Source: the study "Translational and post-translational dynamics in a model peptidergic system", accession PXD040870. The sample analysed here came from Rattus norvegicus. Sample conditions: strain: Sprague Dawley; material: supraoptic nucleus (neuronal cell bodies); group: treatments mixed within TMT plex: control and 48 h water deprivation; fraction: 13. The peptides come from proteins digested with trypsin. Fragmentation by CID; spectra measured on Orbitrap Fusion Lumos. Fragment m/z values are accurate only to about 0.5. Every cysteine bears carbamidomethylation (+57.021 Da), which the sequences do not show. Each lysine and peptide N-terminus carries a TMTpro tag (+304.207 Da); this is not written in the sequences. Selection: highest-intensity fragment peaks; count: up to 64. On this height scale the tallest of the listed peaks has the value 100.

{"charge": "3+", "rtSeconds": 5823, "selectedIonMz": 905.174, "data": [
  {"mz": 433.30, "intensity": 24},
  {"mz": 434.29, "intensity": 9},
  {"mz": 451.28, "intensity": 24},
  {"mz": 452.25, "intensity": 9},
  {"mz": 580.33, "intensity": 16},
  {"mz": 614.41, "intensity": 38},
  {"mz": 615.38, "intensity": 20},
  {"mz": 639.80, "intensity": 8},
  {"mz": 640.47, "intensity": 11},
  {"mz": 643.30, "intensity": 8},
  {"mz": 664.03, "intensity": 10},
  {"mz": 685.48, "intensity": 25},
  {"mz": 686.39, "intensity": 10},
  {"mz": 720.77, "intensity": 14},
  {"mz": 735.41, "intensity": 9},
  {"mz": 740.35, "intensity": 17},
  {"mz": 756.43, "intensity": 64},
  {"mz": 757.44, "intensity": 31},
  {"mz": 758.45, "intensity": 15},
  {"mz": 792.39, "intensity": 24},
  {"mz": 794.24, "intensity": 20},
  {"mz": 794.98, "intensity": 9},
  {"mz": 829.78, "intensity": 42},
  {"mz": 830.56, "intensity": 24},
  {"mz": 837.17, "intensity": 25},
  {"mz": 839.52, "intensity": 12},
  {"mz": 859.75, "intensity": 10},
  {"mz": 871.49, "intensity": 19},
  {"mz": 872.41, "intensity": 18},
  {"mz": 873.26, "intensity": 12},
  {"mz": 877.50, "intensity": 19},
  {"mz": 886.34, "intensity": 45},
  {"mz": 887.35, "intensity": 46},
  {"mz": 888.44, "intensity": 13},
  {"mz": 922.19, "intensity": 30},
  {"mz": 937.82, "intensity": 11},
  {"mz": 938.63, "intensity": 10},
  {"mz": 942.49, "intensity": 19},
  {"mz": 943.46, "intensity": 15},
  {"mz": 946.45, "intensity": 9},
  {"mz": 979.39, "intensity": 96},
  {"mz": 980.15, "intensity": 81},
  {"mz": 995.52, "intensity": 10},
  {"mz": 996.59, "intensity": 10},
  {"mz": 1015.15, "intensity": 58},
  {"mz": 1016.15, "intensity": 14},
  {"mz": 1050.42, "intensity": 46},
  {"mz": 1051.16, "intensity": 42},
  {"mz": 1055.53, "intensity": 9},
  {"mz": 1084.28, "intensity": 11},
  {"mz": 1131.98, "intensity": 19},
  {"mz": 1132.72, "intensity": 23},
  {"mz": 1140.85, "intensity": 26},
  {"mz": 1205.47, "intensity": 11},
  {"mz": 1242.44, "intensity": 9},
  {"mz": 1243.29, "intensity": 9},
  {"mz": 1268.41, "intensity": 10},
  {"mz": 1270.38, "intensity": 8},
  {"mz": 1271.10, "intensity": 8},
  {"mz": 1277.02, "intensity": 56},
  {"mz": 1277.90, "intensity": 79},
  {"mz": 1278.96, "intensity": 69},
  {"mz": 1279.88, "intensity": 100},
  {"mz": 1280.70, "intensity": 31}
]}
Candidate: ELYERPPHLFAIADAAYK picked at isotope +1
Match confidence: probable, 85%
Not ruled out: ELYERPPHLYAVANAAYK (unlikely, 5%)
PTMs: only the fixed ones; Calculated mass: 2711.4932 Da; Explained intensity: 37%; Backbone bonds with an ion: 12 of 17; Measured neutral mass: 2712.500 Da (M+1 peak)
Fragment matches for the leading candidate: 451.28 [y1] | 614.41 [y2] | 685.48 [y3] | 756.43 [y4] | 871.49 [y5] | 942.49 [y6] | 1055.53 [y7] | 859.75 [y13^2+] | 937.82 [y14^2+] | 839.52 [b4] | 995.52 [b5] | 664.03 [b8^2+] | 720.77 [b9^2+] | 794.24 [b10^2+] | 829.78 [b11^2+] | 886.34 [b12^2+] | 979.39 [b14^2+] | 1050.42 [b16^2+] | 433.30 [y1-18] | 452.25 [y1 13C] | 615.38 [y2 13C] | 686.39 [y3 13C] | 757.44 [y4 13C]